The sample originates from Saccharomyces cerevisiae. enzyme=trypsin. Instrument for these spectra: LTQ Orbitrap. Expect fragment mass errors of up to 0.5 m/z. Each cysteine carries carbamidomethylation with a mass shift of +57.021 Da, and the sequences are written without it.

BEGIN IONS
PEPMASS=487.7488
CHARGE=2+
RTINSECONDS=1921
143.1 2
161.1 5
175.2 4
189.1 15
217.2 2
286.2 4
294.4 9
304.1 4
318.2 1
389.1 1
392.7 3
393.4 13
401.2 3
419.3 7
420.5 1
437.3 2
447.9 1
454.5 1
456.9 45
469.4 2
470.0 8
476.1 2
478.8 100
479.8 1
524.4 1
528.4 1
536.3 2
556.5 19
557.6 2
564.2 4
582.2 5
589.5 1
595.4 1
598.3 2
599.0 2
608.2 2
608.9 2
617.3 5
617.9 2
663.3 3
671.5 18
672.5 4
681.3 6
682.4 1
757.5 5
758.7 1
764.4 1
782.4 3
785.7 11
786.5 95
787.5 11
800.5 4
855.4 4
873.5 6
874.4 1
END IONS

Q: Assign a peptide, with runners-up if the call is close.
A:
* TSDDYVLR(+6) (prob. 99%)

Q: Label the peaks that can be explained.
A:
a2	161.1
b2	189.1
b3-18	286.2
y2	294.4
b3	304.1
y3	393.4
b4-18	401.2
b4	419.3
y7^2+	437.3
p-18^2+	478.8
y4	556.5
y4 M+1	557.6
b5-18	564.2
b5	582.2
b6-18	663.3
y5	671.5
y5 M+1	672.5
b6	681.3
b6 M+1	682.4
y6	786.5
y6 M+1	787.5
y7-18	855.4
y7	873.5
y7 M+1	874.4

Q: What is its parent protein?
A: Small ribosomal subunit protein eS1B (RPS1B, P23248), residues 129 to 136; number of other genes with the same peptide: 1.